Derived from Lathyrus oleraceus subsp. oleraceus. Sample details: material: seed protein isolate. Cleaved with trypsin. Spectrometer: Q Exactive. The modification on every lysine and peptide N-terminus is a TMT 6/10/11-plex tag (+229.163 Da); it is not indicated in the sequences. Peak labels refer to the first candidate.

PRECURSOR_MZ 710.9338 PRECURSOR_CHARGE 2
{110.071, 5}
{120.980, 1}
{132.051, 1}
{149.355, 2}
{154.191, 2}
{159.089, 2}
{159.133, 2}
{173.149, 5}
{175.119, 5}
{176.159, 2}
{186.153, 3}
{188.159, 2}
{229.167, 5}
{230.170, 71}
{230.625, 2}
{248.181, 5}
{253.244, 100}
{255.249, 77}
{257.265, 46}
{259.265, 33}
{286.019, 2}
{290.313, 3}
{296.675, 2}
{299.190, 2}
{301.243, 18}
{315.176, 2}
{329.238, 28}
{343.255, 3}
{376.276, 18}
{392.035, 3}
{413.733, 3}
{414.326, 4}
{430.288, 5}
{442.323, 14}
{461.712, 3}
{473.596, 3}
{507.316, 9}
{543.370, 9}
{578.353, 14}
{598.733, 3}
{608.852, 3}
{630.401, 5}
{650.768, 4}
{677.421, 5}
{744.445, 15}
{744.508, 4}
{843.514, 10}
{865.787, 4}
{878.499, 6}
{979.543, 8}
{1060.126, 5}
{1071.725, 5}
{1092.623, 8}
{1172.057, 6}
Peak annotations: y1 +K (376.276), y2 +M (507.316), y3 +A (578.353), y4 +V (677.421), y6 +SN (878.499), y7 +T (979.543), y8 +I (1092.623), b1 +V (329.238), b2 +I (442.323), b3 +T (543.370), b4 +S (630.401), b5 +N (744.445), b6 +V (843.514), a1 (301.243), a2 (414.326), tag ion (230.170)
Peptide: VITSNVAMK, secure
PTMs: only the fixed ones | Mass error: +0.4 ppm | Share of listed intensity explained: 39% | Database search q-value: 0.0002 | Measured neutral mass: 1419.853 Da